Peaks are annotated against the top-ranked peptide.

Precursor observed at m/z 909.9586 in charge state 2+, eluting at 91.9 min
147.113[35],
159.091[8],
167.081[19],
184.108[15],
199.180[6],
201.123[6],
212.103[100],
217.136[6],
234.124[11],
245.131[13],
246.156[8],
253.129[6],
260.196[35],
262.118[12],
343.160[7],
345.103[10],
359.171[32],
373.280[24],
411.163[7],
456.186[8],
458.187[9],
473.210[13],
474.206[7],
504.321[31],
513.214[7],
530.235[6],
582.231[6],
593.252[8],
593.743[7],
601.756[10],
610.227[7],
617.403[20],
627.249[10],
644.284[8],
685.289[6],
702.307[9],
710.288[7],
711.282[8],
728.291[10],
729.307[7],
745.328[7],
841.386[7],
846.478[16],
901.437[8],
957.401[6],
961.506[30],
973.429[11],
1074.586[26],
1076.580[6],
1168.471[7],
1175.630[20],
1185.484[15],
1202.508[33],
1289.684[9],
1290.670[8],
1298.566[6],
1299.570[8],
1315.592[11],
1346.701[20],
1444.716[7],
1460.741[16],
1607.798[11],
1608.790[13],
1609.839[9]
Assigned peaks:
* 147.113 = y1
* 184.108 = a2
* 212.103 = b2
* 217.136 = int. IM-CO
* 234.124 = int. NF-CO
* 245.131 = int. IM
* 260.196 = y2
* 262.118 = int. NF
* 343.160 = int. LDN
* 345.103 = int. DND
* 359.171 = b3
* 373.280 = y3
* 456.186 = b4-NH3
* 458.187 = int. LDND
* 473.210 = b4
* 504.321 = y4
* 513.214 = b5-NH3
* 530.235 = b5
* 617.403 = y5
* 627.249 = b6-NH3
* 644.284 = b6
* 728.291 = b7-NH3
* 745.328 = b7
* 841.386 = b8-NH3
* 846.478 = y7
* 901.437 = p-NH3(2+)
* 961.506 = y8
* 973.429 = b9
* 1074.586 = y9
* 1175.630 = y10
* 1185.484 = b11-NH3
* 1202.508 = b11
* 1289.684 = y11
* 1298.566 = b12-NH3
* 1299.570 = b12-NH3 isotope
* 1315.592 = b12
* 1346.701 = y12
* 1460.741 = y13
* 1607.798 = y14
* 1608.790 = y14 isotope
Candidate: PNFNGNTLDNDIMLIK
Est. probability: 0.99
Formula: C79H127N21O26S | Monoisotopic mass: 1817.8982 Da | Explained intensity: 79% | Bonds covered: 13 of 15 | Protein's organism: Sus scrofa | Measured neutral mass: 1817.903 Da | Cleavage: one end was not made by the enzyme

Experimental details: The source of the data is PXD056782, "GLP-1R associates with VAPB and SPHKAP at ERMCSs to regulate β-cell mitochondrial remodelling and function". Species sampled: Rattus norvegicus. Sample conditions: material: beta cell line (insulinoma cells); extract: anti-FLAG co-immunoprecipitate, on-bead tryptic digest. Enzyme: trypsin. Tandem mass spectra were obtained on Q Exactive by means of HCD fragmentation.